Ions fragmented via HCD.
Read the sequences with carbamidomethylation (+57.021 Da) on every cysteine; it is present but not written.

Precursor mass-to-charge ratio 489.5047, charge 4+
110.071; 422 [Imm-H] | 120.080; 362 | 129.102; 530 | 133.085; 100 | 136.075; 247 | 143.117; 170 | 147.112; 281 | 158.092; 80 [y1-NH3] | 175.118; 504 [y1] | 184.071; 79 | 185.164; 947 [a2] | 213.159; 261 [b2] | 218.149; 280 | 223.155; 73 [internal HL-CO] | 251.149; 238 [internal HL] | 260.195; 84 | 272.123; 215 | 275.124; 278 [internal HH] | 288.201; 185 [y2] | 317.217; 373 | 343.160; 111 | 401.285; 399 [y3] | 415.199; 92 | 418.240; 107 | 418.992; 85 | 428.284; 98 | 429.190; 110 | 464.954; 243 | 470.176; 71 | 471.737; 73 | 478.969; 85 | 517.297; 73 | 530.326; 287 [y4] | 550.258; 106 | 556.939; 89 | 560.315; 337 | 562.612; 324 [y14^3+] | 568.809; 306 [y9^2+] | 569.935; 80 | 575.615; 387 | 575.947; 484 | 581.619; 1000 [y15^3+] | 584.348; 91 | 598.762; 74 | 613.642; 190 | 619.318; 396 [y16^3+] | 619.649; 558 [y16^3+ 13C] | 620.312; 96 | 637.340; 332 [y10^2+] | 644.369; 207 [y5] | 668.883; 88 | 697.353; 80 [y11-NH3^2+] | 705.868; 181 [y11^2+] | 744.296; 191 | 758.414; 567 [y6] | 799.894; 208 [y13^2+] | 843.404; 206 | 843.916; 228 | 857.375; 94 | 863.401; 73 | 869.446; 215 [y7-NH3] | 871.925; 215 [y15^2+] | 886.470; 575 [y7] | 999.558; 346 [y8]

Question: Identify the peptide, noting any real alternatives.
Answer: VLGSGMHHHLQNNELLR [0.99]

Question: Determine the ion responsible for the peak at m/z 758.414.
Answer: m/z: 758.414 | Ion: y6 | Description: the last 6 residues (NNELLR), charge 1+

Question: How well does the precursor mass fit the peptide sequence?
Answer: The expected m/z is 489.5062, making the error -3.0 ppm.

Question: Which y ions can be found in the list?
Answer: y1, y2, y3, y4, y5, y6, y7, y8, y9, y10, y11, y13, y14, y15 and y16.